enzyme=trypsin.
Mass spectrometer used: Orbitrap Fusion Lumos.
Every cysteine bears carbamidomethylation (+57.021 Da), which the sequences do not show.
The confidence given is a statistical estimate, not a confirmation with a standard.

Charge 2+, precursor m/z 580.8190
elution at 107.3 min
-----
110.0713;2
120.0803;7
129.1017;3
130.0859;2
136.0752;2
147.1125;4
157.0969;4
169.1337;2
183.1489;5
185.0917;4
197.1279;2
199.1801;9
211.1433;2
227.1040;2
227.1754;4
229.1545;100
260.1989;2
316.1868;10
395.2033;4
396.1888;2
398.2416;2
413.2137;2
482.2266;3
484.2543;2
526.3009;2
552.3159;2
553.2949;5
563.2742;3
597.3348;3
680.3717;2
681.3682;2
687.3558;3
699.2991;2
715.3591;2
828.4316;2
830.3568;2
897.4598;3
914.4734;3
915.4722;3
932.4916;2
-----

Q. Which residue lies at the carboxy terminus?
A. L/I (leucine or isoleucine).

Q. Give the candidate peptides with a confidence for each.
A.
1. LLGNQATFSPI (prob. 0.99)

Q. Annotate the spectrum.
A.
120.0803 → immonium F
157.0969 → internal-SP-CO
185.0917 → internal-SP
199.1801 → a2
211.1433 → y2-H2O
227.1754 → b2
229.1545 → y2
316.1868 → y3
398.2416 → b4
413.2137 → internal-LGNQ
526.3009 → b5
597.3348 → b6
680.3717 → b7-H2O
828.4316 → b8-NH3
914.4734 → b9-H2O
915.4722 → b9-H2O 13C
932.4916 → b9